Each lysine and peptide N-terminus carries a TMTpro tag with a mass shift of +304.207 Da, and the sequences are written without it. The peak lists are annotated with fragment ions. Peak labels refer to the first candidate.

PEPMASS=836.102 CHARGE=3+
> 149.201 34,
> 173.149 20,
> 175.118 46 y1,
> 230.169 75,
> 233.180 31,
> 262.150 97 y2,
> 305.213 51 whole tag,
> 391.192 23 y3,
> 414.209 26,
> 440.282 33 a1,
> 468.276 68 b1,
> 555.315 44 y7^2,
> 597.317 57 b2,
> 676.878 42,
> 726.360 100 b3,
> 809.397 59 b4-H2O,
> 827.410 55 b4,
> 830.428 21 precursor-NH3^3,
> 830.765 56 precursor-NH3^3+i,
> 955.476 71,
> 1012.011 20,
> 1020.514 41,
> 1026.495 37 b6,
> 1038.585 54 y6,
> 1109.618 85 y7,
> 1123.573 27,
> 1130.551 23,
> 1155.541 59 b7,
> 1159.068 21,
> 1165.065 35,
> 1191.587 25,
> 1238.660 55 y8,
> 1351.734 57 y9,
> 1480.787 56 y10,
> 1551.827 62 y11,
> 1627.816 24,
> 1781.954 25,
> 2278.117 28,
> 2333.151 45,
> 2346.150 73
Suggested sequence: YEETQAELEASQKESR, very strong
Modifications: only the fixed ones
Molecular formula: C94[13C]14H174N24[15N]4O39
Calculated mass: 2505.2844 Da
Share of listed intensity explained: 63%
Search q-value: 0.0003
Protein: Myosin-4 (Myh4, Q5SX39)
Location: 1464-1479
Measured neutral mass: 2505.284 Da

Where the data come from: In terms of species, the sample is from Mus musculus. Conditions of this sample: strain: C57BL/6J; genotype: wild type; mixed in run: ages 6, 15, 24 and 30 months. Peptides were produced with trypsin as the protease. Run on Orbitrap Fusion Lumos.